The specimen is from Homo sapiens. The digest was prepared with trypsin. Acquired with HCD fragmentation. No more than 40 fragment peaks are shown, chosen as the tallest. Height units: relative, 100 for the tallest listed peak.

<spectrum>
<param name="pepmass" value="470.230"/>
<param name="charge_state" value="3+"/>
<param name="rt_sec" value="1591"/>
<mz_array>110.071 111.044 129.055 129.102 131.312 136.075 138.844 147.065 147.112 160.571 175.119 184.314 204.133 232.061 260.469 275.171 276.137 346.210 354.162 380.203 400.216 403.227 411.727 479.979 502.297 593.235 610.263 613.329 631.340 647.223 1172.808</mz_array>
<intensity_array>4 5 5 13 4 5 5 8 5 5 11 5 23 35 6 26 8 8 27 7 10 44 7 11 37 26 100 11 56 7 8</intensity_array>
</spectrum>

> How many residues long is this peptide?
14 residues in total.

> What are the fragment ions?
m/z 129.102: y1-H2O
m/z 136.075: immonium Y
m/z 147.112: y1
m/z 204.133: y2
m/z 275.171: y3
m/z 276.137: b2
m/z 346.210: y4
m/z 354.162: b6++
m/z 400.216: y9++
m/z 403.227: y5
m/z 502.297: y6
m/z 593.235: b5-NH3
m/z 610.263: b5
m/z 613.329: y7-H2O
m/z 631.340: y7

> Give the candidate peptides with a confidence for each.
#1 M(+15.99)KGYNPAEVGAAGK (prob. 0.90)

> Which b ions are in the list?
b2, b5 and b6.